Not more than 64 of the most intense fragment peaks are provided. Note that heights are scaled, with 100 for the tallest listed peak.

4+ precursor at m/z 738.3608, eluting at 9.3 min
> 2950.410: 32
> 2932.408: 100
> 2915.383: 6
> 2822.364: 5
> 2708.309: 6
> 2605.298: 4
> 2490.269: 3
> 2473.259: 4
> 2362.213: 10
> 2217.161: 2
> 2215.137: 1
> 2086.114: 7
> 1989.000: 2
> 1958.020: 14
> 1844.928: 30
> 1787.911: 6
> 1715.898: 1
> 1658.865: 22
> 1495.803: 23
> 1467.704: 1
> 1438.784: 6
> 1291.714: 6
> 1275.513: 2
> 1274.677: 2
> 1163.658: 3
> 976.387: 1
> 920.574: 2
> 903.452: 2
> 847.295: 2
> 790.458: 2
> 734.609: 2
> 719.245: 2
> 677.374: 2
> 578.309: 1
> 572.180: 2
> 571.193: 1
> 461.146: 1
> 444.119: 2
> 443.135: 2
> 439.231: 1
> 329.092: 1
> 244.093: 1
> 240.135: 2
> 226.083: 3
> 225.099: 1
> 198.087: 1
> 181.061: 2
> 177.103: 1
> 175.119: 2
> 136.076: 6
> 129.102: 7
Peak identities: parent (2950.410); y15 (1844.928); y12 (1495.803); y13 (1658.865); y16 (1958.020); y19 (2362.213); y17 (2086.114); y11 (1438.784); y14 (1787.911); y10 (1291.714); y22 (2708.309); imm(Y) (136.076); y23 (2822.364); y21 (2605.298); y20-NH3 (2473.259); b2-NH3 (226.083); y20 (2490.269); y9 (1163.658); y1 (175.119); b4-NH3 (444.119); y5-NH3 (677.374); y10-NH3 (1274.677); b6-NH3 (719.245); b5-NH3 (572.180); y7 (920.574); y6-NH3 (790.458); b7-H2O (847.295); b4-H2O (443.135); y22+++ (903.452); y18 (2215.137); b3-NH3 (329.092); b8-NH3 (976.387); DQ internal (244.093); b2-H2O (225.099); b4 (461.146); y3 (439.231); b5-H2O (571.193); y4-NH3 (578.309)
Interpretation: QNCDQFEKLGEYGFQNELIVRYTR
Estimated probability: 0.99
Mods: none
Formula: C130H196N36O41S
Theoretical neutral mass: 2949.4079 Da
Mass error: +2.1 ppm
Measured neutral mass: 2949.414 Da

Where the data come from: The proteins were cleaved with trypsin. The mass spectrometer was Q Exactive.